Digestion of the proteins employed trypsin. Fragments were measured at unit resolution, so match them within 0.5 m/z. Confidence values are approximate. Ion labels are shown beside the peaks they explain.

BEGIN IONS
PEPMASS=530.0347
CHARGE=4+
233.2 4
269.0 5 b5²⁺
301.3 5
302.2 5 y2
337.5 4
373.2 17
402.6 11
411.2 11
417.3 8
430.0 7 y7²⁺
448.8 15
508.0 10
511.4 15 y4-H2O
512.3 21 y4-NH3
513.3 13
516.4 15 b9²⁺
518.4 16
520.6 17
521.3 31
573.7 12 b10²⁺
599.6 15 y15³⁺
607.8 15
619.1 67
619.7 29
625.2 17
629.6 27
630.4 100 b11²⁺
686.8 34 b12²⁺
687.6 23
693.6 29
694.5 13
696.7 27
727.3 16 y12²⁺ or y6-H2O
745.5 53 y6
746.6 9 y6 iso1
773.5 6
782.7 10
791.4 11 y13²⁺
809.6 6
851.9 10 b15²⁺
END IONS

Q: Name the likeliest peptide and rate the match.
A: AK[Label:13C(6)15N(2)]NDVEETK[Label:13C(6)15N(2)]DIITDNLFK[Label:13C(6)15N(2)] - very strong

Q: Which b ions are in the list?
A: b5, b9, b10, b11, b12 and b15.